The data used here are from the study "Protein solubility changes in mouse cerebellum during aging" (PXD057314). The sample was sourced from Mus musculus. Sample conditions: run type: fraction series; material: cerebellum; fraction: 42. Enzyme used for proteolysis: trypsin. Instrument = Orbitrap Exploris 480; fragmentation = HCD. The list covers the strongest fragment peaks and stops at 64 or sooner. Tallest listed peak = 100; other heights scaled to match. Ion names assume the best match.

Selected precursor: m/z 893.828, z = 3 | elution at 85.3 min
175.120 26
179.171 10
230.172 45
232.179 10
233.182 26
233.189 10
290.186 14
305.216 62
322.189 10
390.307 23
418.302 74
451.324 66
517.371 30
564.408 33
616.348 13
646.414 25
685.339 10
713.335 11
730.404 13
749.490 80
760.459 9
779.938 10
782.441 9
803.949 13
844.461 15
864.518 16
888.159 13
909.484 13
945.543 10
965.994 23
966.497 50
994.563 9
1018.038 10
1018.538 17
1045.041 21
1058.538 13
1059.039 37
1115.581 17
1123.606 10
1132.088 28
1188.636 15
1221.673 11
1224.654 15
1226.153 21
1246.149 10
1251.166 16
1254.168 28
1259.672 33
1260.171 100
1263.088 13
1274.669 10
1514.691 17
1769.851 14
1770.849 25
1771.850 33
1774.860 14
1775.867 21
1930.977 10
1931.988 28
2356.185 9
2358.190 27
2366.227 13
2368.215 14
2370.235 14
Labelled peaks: 451.324: y1 | 564.408: y2 | 749.490: y4 | 864.518: y5 | 1221.673: y8 | 418.302: b1 | 517.371: b2 | 646.414: b3 | 760.459: b4 | 945.543: b6 | 1930.977: b14 | 965.994: b14(2+) | 1058.538: b16(2+) | 390.307: a1 | 888.159: parent-NH3(3+) | 305.216: cleaved tag | 966.497: b14(2+) isotope
Peptide matches: {"[+304.2071]-IVENGQERVEVEEDGQLK[+304.2071]": "99%"}
Modified residues: a TMTpro tag on the N-terminus and a TMTpro tag on K18
Calculated monoisotopic mass: 2678.4372 Da
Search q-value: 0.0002
From protein: DnaJ homolog subfamily B member 6 (Dnajb6, O54946)
Location: 209-226
Measured neutral mass: 2678.462 Da
Stretches of unproven order: G5-Q6, E7-E10, V11-E13, G15-Q16